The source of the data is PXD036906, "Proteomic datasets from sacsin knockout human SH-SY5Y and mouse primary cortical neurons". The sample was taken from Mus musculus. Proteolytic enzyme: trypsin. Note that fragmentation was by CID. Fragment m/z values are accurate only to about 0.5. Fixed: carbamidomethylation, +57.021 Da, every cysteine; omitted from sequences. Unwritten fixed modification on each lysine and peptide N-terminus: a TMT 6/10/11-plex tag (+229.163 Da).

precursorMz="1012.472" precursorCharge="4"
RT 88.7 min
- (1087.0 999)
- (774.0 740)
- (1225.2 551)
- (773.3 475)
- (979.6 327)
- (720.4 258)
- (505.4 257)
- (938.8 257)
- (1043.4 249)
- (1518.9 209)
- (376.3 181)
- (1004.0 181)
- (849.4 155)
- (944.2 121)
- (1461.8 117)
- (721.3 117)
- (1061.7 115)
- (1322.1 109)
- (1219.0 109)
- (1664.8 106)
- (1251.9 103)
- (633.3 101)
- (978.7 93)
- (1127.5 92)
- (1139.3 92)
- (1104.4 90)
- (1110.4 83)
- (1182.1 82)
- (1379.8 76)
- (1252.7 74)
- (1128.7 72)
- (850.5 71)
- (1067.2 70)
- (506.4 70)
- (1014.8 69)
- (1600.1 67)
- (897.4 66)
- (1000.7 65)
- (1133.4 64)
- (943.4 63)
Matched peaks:
376.3,y1 +K
505.4,y2 +E
633.3,y3 +Q
720.4,y4 +S
849.4,y5 +E
1127.5,y7 +DY
1251.9,y20²⁺
897.4,b6
773.3,b9²⁺ +YQK
943.4,b12²⁺ +PEN
1014.8,b14²⁺ +AA
1322.1,b20²⁺
1600.1,b24²⁺
1043.4,b7-NH3 or b15²⁺
506.4,y2 M+1
721.3,y4 M+1
850.5,y5 M+1
1128.7,y7 M+1
Hits:
* GDFNYAYQKPENAAGSPDEEDYDYESQEK: 99%
Modifications: only the fixed ones; Chemical formula: C169[13C]12H259N38[15N]3O64; Calculated monoisotopic mass: 4045.8586 Da; Matched intensity: 36%; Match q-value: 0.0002; Protein match: Microtubule-associated protein 1B (Map1b, P14873); Residues: 1862-1890; Taxon: Mus musculus; Cleavage: one end was not made by the enzyme